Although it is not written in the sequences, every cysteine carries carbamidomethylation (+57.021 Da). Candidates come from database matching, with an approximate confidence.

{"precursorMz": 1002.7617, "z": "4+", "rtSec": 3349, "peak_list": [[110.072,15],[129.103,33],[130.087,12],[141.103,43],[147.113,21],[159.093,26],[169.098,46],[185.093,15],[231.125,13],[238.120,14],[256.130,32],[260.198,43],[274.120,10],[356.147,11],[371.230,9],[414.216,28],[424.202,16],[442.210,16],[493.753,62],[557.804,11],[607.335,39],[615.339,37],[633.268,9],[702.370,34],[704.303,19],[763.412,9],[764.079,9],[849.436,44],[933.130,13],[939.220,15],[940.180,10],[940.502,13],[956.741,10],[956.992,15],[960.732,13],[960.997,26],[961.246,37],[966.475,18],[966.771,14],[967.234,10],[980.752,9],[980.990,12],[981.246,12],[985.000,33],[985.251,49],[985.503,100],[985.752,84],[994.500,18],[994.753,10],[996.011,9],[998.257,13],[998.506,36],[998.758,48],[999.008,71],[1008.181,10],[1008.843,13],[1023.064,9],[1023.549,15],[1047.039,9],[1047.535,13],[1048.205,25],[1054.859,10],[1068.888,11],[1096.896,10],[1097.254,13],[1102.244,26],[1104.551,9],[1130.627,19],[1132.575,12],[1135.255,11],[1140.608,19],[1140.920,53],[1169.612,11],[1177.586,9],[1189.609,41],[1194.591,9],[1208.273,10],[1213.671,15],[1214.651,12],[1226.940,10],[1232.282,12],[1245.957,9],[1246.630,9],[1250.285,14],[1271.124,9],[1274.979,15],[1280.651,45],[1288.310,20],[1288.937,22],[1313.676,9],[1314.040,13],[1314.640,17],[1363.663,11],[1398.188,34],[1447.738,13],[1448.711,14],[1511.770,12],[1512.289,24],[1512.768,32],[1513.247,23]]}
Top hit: APSWFDTGLSEMRLEKDRFSVNLDVKHFSPEELK - 0.90
Formula: C180H275N47O55S | Error: +7.2 ppm | Intensity explained: 61% | Backbone bonds with an ion: 16 of 33 | From protein: Alpha-crystallin B chain (CRYAB, P02511) | Position in protein: 57-90 | Species: Homo sapiens | Neutral mass: 4007.018 Da | Residues the ladder does not order: F5-D6, T7-E15, K16-D17, R18-S20, V21-D24, P30-E32
Annotated peaks: 110.07 [immonium H] | 129.10 [y1-H2O] | 130.09 [y1-NH3] | 141.10 [a2] | 147.11 [y1] | 159.09 [immonium W] | 169.10 [b2] | 238.12 [b3-H2O] | 256.13 [b3] | 260.20 [y2] | 356.15 [internal PEE] | 371.23 [y3-H2O] | 414.22 [a4] | 424.20 [b4-H2O] | 442.21 [b4] | 493.75 [y8^2] | 557.80 [y9^2] | 607.34 [y10^2] | 615.34 [y5] | 633.27 [internal PSWFD] | 702.37 [y6] | 704.30 [b6] | 763.41 [y19^3] | 849.44 [y7] | 960.73 [y32^4] | 985.00 [y33^4] | 985.25 [y33^4 M+1] | 985.50 [y33^4 M+2] | 985.75 [y33^4 M+3] | 998.26 [parent-H2O^4] | 998.51 [parent-NH3^4] | 998.76 [parent-NH3^4 M+1] | 999.01 [parent-NH3^4 M+2] | 1008.18 [b26^3] | 1023.06 [y17^2] | 1102.24 [y28^3] | 1177.59 [b20^2] | 1189.61 [y30^3] | 1213.67 [y10] | 1250.29 [b32^3] | 1280.65 [y32^3] | 1398.19 [b24^2] | 1447.74 [b25^2] | 1511.77 [b26^2]

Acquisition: The sample analysed here came from Homo sapiens. Cleavage enzyme: trypsin. The fragmentation method was HCD.